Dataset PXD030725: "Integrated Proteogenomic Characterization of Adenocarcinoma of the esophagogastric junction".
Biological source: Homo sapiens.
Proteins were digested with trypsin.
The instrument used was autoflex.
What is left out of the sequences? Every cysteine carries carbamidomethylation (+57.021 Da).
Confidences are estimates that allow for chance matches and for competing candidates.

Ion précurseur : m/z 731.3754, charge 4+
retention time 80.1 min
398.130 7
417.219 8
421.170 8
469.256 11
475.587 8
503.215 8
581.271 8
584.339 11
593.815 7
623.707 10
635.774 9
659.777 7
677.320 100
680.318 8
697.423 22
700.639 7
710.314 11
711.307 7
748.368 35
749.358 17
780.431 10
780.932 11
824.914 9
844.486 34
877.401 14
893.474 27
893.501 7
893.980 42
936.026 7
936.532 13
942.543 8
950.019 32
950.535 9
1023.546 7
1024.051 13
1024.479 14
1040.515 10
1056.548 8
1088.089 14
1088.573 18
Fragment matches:
ion	m/z
y5	677.320
y6	748.368
y7	877.401
y8	1024.479
b6	584.339
b7	697.423
b8	844.486
b15^2	780.431
b17^2	893.474
b18^2	950.019
b19^2	1023.546
b20^2	1088.089
internal PEEF	503.215
b15^2 isotope	780.932
b17^2 isotope	893.980
b19^2 isotope	1024.051
Top hit: KGDLVAIFPPVLHGDPEIFEAPEEFR - 90%
Modifications: none
Chemical formula: C137H204N32O39
Monoisotopic mass: 2921.4963 Da
Error: -8.2 ppm
Backbone bonds with an ion: 9 of 25
Protein: Cytochrome P450 7B1 (CYP7B1, O75881)
Species: Homo sapiens
Stretches of unproven order: K1-A6, P9-D15, P16-E17, P22-R26